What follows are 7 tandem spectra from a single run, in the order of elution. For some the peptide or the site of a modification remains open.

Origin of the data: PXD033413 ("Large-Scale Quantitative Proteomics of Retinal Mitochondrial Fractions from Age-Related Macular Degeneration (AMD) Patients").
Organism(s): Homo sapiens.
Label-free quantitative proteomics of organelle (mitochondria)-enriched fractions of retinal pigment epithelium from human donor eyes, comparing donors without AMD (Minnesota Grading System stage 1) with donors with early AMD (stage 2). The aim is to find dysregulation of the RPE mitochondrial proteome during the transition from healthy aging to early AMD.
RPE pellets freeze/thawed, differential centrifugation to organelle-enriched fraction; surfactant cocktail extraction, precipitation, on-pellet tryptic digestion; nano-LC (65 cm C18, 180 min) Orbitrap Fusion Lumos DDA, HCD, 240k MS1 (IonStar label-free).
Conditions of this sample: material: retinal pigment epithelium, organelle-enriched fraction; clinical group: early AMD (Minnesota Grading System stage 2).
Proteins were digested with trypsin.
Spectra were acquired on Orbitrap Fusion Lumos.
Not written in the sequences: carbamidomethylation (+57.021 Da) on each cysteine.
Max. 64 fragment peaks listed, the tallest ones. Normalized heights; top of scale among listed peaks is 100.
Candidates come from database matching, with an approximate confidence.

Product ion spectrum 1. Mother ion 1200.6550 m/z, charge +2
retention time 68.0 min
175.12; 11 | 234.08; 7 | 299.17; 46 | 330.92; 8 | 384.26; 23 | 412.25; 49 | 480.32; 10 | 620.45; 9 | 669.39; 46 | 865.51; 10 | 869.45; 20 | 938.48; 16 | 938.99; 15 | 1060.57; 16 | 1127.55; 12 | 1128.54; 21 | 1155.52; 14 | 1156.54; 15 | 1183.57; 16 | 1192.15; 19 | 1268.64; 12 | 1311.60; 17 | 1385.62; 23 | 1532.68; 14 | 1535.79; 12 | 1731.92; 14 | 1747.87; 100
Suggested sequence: IANLLKPDKE[Dehydrated]IVQDGDHMIIR
How sure: 20%
Other possibilities: IANLLKPDKEIVQD[Dehydrated]GDHMIIR (prob. 10%); IANLLKPDKEIVQDGD[Dehydrated]HMIIR (prob. 10%)
Measured neutral mass: 2399.295 Da
Fragment ions (first sequence): 175.12 is y1; 299.17 is b3; 384.26 is y3-17; 412.25 is b4; 669.39 is y5; 865.51 is b8; 938.48 is y16^2; 1183.57 is y10; 1535.79 is y13; 1731.92 is b16; 1747.87 is y15

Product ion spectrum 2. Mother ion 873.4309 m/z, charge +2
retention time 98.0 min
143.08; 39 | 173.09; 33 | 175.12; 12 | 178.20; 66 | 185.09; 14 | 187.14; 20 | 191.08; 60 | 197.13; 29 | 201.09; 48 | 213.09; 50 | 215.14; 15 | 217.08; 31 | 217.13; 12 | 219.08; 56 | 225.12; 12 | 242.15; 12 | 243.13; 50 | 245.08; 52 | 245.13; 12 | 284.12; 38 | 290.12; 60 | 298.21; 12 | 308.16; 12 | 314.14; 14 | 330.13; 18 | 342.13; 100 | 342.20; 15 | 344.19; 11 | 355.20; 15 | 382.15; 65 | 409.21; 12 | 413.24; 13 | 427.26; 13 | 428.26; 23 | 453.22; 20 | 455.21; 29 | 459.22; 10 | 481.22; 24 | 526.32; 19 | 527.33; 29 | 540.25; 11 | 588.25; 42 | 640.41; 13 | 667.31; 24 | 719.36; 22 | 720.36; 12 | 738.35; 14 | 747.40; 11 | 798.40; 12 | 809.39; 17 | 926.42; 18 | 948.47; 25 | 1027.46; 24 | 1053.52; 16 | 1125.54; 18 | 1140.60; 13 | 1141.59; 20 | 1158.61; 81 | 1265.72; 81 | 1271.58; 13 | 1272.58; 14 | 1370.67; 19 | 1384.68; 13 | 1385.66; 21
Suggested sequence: KLDNYLNSPLPDEID
How sure: 60%
Measured neutral mass: 1744.847 Da
Fragment ions: 588.25 is y5; 747.40 is b6; 798.40 is y7; 948.47 is b8; 1140.60 is b10-18; 1141.59 is b10-17; 1158.61 is b10; 1370.67 is b12

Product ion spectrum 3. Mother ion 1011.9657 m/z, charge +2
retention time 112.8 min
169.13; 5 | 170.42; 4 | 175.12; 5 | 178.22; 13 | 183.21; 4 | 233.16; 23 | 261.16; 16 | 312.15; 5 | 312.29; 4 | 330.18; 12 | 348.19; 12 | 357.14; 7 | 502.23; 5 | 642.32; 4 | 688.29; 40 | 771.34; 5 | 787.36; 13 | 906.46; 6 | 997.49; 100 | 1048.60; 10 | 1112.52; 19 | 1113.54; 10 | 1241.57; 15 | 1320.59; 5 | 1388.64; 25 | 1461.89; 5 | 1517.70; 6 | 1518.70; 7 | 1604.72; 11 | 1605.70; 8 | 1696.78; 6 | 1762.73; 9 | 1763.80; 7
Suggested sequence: LFSASEFEDPLVGED[Dehydrated]TER
How sure: 55%
Other possibilities: LFSASEFEDPLVGEDT[Dehydrated]ER (prob. 20%); LFSASEFEDPLVGEDTE[Dehydrated]R (prob. 10%)
Measured neutral mass: 2021.917 Da
Fragment ions (first sequence): 175.12 is y1; 233.16 is a2; 261.16 is b2; 330.18 is b3-18; 348.19 is b3; 502.23 is y4; 688.29 is y6; 787.36 is y7; 997.49 is y9; 1112.52 is y10; 1241.57 is y11; 1388.64 is y12; 1517.70 is y13; 1518.70 is y13 13C; 1604.72 is y14

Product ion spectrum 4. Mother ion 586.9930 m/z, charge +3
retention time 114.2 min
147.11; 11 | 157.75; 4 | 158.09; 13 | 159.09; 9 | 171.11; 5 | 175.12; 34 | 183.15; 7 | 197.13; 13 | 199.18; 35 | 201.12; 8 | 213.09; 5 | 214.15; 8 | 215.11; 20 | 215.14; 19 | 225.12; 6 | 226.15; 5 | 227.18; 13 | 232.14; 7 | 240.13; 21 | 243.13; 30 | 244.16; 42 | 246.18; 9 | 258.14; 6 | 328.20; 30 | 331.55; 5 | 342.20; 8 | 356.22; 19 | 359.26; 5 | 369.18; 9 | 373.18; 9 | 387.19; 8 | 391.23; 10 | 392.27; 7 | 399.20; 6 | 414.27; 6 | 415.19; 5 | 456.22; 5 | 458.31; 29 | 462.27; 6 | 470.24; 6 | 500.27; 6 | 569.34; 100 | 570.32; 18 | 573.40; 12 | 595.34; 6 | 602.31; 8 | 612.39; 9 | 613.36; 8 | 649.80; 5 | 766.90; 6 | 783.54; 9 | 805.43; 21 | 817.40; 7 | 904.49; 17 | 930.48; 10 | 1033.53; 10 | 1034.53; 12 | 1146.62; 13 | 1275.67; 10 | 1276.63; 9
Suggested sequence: IIEKEIEVD[Dehydrated]GFLFPK
How sure: 85%
Mods: dehydration on D9 | Calculated monoisotopic mass: 1757.9604 Da | Mass error: -1.8 ppm | Share of listed intensity explained: 32% | Measured neutral mass: 1757.957 Da
Fragment ions: 147.11 is y1; 199.18 is a2; 226.15 is y2-18; 227.18 is b2; 244.16 is y2; 342.20 is IEV internal; 356.22 is b3; 369.18 is EKE-18 internal; 387.19 is EKE internal; 391.23 is y3; 415.19 is D[Dehydrated]GFL internal; 500.27 is IEKE internal; 595.34 is b5-18; 766.90 is y13^2; 805.43 is y7; 904.49 is y8; 1033.53 is y9; 1034.53 is b9-17; 1146.62 is y10

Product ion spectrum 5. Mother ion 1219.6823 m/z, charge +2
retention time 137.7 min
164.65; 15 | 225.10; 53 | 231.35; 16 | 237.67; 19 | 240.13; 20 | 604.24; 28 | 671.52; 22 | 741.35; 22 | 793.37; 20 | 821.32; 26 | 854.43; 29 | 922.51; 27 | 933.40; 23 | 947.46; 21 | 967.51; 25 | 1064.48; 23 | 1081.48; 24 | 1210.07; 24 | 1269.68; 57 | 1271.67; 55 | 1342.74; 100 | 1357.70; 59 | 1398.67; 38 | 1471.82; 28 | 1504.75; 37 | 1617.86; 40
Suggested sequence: HVEVFELLKPPSGGLGFSVVGLR picked at isotope +1
How sure: 55%
Measured neutral mass: 2437.350 Da (M+1 peak)
Fragment ions: 741.35 is b6; 854.43 is b7; 967.51 is b8; 1342.74 is y14

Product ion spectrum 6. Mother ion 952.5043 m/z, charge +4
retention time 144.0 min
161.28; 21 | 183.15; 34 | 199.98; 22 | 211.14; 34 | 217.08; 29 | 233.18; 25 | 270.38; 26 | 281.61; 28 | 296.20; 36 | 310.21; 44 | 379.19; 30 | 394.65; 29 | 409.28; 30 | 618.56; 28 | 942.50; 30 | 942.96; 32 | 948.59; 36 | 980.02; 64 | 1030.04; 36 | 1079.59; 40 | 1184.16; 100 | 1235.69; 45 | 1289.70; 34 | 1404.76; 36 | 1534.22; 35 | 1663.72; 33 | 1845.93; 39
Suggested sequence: VTLSALDTSESSFTPLVVIELAQDVKEETKEWLK picked at isotope +1
How sure: 60%
Measured neutral mass: 3805.988 Da (M+1 peak)
Fragment ions: 296.20 is b3-18; 310.21 is PLV internal; 409.28 is PLVV internal; 980.02 is y16^2; 1184.16 is y20^2; 1289.70 is y10; 1404.76 is y11; 1845.93 is y15

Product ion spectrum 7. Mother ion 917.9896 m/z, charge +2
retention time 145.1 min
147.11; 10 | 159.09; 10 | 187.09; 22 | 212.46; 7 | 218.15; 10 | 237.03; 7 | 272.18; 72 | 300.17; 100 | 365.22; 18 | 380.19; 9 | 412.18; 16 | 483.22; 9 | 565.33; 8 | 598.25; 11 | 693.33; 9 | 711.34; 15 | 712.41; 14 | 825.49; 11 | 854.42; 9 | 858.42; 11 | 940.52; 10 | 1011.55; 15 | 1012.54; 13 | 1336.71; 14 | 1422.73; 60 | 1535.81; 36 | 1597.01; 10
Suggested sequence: LWISN[Ammonia-loss]GGLADIFTVFAK
How sure: 70%
Measured neutral mass: 1833.965 Da
Fragment ions: 147.11 is y1; 159.09 is immonium W; 218.15 is y2; 272.18 is a2; 300.17 is b2; 365.22 is y3; 565.33 is y5; 693.33 is b7-18; 711.34 is b7; 712.41 is y6; 825.49 is y7; 940.52 is y8; 1011.55 is y9; 1422.73 is y14; 1535.81 is y15